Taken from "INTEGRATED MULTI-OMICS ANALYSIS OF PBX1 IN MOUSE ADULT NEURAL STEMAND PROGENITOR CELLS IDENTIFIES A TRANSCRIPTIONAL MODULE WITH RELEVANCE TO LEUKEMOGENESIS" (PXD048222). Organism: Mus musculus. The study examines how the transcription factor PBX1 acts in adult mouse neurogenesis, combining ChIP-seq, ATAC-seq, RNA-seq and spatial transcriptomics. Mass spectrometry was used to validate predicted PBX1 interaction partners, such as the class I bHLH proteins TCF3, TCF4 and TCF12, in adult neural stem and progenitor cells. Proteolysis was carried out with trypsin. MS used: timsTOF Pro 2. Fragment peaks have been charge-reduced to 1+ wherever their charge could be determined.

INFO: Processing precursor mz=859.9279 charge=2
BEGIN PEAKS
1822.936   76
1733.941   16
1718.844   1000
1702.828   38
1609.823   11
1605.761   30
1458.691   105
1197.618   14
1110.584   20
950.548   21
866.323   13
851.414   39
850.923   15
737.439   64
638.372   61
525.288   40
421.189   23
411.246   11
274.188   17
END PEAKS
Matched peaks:
ion	m/z
y2	274.188
y3	411.246
b3	421.189
y4	525.288
y5	638.372
y6	737.439
prec-H2O^2	850.923
prec-NH3^2	851.414
b7-NH3	866.323
y8	950.548
y9	1110.584
y10	1197.618
y12	1458.691
y13	1605.761
prec	1718.844
Candidate: LFC(+57.02)TSC(+57.02)NVVLNHVR - 99%
Error: +1.2 ppm
Share of listed intensity explained: 91%
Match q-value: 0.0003
Species: Mus musculus
Precursor neutral mass: 1717.841 Da